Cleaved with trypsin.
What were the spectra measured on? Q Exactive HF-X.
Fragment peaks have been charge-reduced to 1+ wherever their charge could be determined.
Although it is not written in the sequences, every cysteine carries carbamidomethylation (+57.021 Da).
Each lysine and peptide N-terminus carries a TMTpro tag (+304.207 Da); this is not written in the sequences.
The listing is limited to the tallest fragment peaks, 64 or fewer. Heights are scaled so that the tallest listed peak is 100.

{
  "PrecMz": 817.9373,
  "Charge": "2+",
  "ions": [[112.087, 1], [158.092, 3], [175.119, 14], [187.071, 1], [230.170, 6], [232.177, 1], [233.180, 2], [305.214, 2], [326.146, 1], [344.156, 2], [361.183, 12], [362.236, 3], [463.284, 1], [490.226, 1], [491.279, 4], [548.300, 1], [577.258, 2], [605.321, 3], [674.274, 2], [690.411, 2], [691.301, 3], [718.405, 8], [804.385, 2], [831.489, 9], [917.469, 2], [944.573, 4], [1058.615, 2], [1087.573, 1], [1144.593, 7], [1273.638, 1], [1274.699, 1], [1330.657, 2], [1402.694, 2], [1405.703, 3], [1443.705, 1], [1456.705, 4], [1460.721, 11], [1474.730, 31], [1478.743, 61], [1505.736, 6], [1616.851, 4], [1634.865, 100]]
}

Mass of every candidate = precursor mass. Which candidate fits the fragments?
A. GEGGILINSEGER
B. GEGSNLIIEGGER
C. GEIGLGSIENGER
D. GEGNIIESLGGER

A, i.e. GEGGILINSEGER. Match counts for b and y ions: 19 for A, 9 for B, 9 for C and 9 for D.

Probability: 99%
Assignments: 112.087 (imm(R-NH3)), 158.092 (y1-NH3), 175.119 (y1), 305.214 (whole tag), 344.156 (y3-NH3), 361.183 (y3), 362.236 (b1), 463.284 (a2), 490.226 (y4), 491.279 (b2), 548.300 (b3), 577.258 (y5), 605.321 (b4), 674.274 (y6-NH3), 690.411 (a5), 691.301 (y6), 718.405 (b5), 804.385 (y7), 831.489 (b6), 917.469 (y8), 944.573 (b7), 1058.615 (b8), 1087.573 (y10), 1144.593 (y11), 1273.638 (y12), 1274.699 (b10), 1634.865 (parent)